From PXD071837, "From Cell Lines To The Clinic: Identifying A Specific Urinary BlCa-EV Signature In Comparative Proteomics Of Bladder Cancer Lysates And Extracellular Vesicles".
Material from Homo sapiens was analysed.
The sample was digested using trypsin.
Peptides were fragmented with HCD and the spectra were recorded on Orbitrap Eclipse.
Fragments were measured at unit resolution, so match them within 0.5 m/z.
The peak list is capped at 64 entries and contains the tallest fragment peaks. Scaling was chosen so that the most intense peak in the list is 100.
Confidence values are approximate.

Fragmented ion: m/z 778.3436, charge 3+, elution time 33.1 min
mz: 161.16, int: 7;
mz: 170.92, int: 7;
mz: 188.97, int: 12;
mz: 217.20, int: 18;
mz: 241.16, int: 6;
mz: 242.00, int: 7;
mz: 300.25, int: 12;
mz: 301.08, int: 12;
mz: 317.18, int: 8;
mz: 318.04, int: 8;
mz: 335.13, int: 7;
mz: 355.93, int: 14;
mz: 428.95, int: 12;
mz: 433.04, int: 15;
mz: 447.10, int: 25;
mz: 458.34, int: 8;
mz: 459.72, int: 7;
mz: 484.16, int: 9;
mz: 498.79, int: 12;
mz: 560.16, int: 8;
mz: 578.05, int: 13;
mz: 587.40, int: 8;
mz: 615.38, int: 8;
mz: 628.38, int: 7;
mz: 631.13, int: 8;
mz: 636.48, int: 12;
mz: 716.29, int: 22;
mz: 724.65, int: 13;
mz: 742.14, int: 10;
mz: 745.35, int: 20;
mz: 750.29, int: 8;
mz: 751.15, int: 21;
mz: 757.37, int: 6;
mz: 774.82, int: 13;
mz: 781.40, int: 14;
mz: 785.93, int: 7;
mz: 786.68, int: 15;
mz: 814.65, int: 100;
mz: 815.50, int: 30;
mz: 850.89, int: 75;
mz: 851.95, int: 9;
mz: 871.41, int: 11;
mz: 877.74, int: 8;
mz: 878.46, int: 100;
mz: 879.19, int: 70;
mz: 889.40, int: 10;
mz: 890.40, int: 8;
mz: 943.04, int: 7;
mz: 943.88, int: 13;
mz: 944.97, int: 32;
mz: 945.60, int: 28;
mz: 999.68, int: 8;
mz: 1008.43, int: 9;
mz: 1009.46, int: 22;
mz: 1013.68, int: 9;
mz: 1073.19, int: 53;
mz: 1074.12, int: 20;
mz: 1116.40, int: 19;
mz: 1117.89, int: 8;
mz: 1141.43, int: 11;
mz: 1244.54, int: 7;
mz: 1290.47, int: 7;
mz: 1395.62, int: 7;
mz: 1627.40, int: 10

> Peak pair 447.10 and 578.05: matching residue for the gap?
The distance between the peaks is 130.95, which fits the residue mass of methionine (M), 131.04.

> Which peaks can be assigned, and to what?
y7 745.35 | y9 889.40 | y12 2+ 636.48 | y14 2+ 750.29 | y16 2+ 814.65 | y18 2+ 878.46 | y20 2+ 1008.43 | y21 2+ 1073.19 | y22 2+ 1116.40 | b2 188.97 | b4 447.10 | b5 578.05 | b15 2+ 751.15 | b18 2+ 879.19 | y6-NH3 631.13 | y9-H2O 871.41 | b2-H2O 170.92 | a2 161.16 | b5-H2O or y5-NH3 560.16 | y19 2+ or b19 2+ 943.88

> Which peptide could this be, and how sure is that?
TSEEMGAGAPMREPGSPAESEGR
Est. probability: 0.99

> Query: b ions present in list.
b2, b4, b5, b15 and b18.

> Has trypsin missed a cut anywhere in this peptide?
1, located after R12.

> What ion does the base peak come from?
m/z 878.46 = y18 2+; the last 18 residues (GAGAPMREPGSPAESEGR), charge 2+.

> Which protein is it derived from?
Signal peptide peptidase-like 2B (SPPL2B, Q8TCT7), residues 555 to 577.